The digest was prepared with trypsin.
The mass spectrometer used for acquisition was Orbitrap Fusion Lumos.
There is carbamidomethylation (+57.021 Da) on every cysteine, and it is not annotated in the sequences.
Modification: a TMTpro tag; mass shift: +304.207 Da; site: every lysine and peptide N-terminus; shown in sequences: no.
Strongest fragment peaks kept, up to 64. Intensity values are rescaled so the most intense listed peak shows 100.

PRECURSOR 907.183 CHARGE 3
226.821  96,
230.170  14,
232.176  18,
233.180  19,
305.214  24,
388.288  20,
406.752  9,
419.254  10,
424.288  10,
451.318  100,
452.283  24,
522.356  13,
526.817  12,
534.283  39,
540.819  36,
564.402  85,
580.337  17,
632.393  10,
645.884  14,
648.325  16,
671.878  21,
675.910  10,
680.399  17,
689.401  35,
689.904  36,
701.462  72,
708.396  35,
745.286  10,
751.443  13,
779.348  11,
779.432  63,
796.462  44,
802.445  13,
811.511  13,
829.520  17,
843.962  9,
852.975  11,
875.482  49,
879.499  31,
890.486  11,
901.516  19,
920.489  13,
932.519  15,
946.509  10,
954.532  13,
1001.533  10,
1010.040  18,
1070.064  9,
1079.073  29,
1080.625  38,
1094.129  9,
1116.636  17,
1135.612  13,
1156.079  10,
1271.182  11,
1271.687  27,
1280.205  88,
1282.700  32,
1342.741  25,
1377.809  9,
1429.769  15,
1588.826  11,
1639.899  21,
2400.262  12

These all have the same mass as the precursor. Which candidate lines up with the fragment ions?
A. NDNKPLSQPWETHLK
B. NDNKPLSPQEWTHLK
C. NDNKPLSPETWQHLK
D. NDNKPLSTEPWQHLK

C

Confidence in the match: high, 99%
Identified fragments:
- 451.318: y1+
- 564.402: y2+
- 701.462: y3+
- 829.520: y4+
- 1116.636: y6+
- 1342.741: y8+
- 671.878: y8++
- 1429.769: y9+
- 1639.899: y11+
- 419.254: b1+
- 534.283: b2+
- 648.325: b3+
- 1080.625: b4+
- 540.819: b4++
- 645.884: b6++
- 1377.809: b7+
- 689.401: b7++
- 802.445: b9++
- 852.975: b10++
- 1010.040: b12++
- 811.511: y4-H2O+
- 406.752: y4-NH3++
- 580.337: b5-H2O++
- 680.399: b7-H2O++
- 843.962: b10-H2O++
- 1001.533: b12-NH3++
- 1070.064: b13-NH3++
- 779.348: int(PETWQH)
- 305.214: whole tag
- 689.904: b7++ iso1